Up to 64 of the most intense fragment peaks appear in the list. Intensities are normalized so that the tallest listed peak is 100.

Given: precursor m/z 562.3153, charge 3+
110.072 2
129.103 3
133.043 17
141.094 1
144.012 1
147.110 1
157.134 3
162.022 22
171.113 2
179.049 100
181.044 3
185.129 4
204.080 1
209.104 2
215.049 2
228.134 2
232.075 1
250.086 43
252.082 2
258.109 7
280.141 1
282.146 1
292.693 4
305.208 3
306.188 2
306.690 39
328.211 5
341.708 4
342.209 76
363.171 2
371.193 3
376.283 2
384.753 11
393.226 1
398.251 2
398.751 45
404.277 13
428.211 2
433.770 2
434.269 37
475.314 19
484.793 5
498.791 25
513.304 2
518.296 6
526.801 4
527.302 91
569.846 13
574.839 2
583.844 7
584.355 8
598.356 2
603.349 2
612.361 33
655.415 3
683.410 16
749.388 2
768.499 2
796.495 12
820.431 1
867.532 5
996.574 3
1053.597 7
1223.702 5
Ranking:
  [+304.2054]-VAHALAEGLGVIAC[+57.0215], 0.99
Modifications: an iTRAQ 8-plex tag on the N-terminus and carbamidomethylation on C14; Formula: C67[13C]7H125N20[15N]O21S; Calculated mass: 1683.9285 Da; Precursor mass error: -2.6 ppm; Matched intensity: 86%; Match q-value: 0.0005; Neutral mass: 1683.924 Da; Order not fixed by the main ion series: none
Marked peaks: Imm-H 110.072, Imm-C(cam) 133.043, AL-28 internal 157.134, GL internal 171.113, y1 179.049, AL internal 185.129, AH internal 209.104, GLG internal 228.134, y2-18 232.075, y2 250.086, AEG internal 258.109, AHA internal 280.141, b3^2 306.690, b4^2 342.209, y3 363.171, LAEG internal 371.193, a1 376.283, AHAL internal 393.226, b5^2 398.751, b1 404.277, b6^2 434.269, b2 475.314, b7^2 498.791, b8-18^2 518.296, b8^2 527.302, b9-18^2 574.839, b9^2 583.844, b10-18^2 603.349, b10^2 612.361, a4 655.415, b4 683.410, a5 768.499, b5 796.495, b6 867.532, b7 996.574, b8 1053.597, b10 1223.702

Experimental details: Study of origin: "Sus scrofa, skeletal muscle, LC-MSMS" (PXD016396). Species sampled: Sus scrofa domesticus. The sample: run type: fraction series; strain: Duroc x Landrace x Large White crossbred; material: longissimus dorsi skeletal muscle; multiplexed diets: control (1.31% lysine), lysine deficiency (0.83% lysine), lysine rescue, pooled reference; fraction: 10. Proteins were subjected to digestion with trypsin. Fragment spectra were generated by HCD and measured on Orbitrap Fusion.